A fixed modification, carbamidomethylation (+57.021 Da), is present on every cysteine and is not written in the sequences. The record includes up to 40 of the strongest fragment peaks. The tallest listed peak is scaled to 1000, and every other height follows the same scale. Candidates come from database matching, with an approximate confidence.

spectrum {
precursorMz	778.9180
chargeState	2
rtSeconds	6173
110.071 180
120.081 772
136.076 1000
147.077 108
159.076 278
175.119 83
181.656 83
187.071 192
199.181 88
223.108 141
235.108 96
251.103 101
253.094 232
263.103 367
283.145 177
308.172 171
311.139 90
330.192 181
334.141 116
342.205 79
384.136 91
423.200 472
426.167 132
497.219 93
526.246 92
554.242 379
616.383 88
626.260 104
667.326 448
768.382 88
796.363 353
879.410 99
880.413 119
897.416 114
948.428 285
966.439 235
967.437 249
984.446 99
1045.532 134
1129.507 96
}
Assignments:
y1	175.119
y6	616.383
y11	1045.532
b3	342.205
a2	199.181
Plausible peptides:
#1 LLDAVDAGADLAIGSR | 90%
Modified residues: none
Molecular formula: C66H113N19O24
Theoretical neutral mass: 1555.8206 Da
Precursor error: +0.6 ppm
Intensity explained: 6%
Backbone bonds with an ion: 4 of 15
Protein: Bifunctional apolipoprotein N-acyltransferase/polyprenol monophosphomannose synthase (ppm1, O53493)
Position in protein: 714-729
Species: Mycobacterium tuberculosis
Observed mass: 1555.821 Da
Looks chimeric with: AVHDMLETSYFDAG (2+, m/z 778.34): y2 147.077, b3 308.172, b4 423.200, b5 554.242, b6 667.326, b7 796.363, b8 897.416, b9 984.446

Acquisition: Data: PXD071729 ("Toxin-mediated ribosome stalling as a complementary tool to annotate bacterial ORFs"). Organism: Mycobacterium tuberculosis H37Rv. The enzyme used for digestion was trypsin. Acquisition instrument: Orbitrap Eclipse.